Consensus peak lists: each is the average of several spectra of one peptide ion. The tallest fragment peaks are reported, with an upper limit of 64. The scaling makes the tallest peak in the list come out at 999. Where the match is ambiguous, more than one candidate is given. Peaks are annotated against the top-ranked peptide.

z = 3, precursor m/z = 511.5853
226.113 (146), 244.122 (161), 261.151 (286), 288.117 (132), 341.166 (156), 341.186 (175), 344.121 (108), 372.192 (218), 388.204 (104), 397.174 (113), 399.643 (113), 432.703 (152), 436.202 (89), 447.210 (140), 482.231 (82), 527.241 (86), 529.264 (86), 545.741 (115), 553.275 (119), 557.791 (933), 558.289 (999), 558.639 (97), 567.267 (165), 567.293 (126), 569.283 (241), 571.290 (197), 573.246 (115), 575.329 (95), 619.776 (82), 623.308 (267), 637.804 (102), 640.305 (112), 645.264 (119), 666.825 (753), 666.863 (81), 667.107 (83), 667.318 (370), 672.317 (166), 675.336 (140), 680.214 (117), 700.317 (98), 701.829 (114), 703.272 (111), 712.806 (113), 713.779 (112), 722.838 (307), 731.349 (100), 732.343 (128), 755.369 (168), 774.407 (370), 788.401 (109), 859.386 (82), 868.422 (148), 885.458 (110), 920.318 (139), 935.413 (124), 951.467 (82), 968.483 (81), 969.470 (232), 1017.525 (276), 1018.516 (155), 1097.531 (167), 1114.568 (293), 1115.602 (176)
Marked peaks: 261.151 y2 +NK; 675.336 y5 +EWV; 774.407 y6 +V; 1017.525 y8 +DK; 1114.568 y9 +P; 557.791 y9^2+; 623.308 y10^2+ +M; 666.825 y11^2+ +S; 731.349 y12^2+ +E; 288.117 b3 +AES; 244.122 y2-17; 529.264 y4-17; 885.458 y7-17; 1097.531 y9-17; 722.838 y12-17^2+; 344.121 internal-MPD; 569.283 internal-PDKVE; 755.369 internal-PDKVEW; 558.289 y9^2+ isotope; 667.318 y11^2+ isotope; 1018.516 y8 isotope
Candidate sequences:
  AESMPDKVEWVNK - 0.99
Mods: none | Calculated mass: 1531.7341 Da | Backbone bonds with an ion: 8 of 12 | Order taken from the database: D6-K7, E9-V11, N12-K13

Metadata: The sample was sourced from Zea mays. Fragmentation type: CID.